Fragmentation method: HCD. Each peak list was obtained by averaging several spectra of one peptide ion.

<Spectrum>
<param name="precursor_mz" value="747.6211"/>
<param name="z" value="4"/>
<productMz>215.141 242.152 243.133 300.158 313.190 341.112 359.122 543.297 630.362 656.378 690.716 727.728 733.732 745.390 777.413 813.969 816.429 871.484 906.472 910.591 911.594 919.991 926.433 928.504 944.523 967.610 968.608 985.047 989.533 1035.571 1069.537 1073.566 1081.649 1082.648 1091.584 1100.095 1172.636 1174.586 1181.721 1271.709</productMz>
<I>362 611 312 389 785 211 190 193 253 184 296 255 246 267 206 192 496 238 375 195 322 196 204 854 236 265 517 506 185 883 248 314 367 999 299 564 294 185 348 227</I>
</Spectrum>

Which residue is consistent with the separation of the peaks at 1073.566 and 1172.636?
For a gap of 99.070, the match is valine (V), with residue mass 99.068.

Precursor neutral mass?
(m/z − 1.00728) × 4 = 2986.455 Da.

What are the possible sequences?
ADLEDNMETLNDNLKVVEKADNAAQVK
Assignment confidence: 99%

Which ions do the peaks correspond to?
internal TL: 215.141
internal LE: 243.133
b3: 300.158
internal EDN-H2O: 341.112
internal EDN: 359.122
y6: 630.362
y19 3+: 690.716
y20 3+: 733.732
y7: 745.390
y21 3+: 777.413
y15 2+: 813.969
y8: 816.429
y16 2+: 871.484
y17-NH3 2+: 919.991
y17 2+: 928.504
y9: 944.523
y18 2+: 985.047
y19 2+: 1035.571
y10: 1073.566
y20-NH3 2+: 1091.584
y20 2+: 1100.095
y11: 1172.636
y12: 1271.709

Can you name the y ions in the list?
y6, y7, y8, y9, y10, y11, y12, y15, y16, y17, y18, y19, y20 and y21.

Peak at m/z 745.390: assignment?
For m/z 745.390, the assignment is y7: the last 7 residues (DNAAQVK), charge 1+.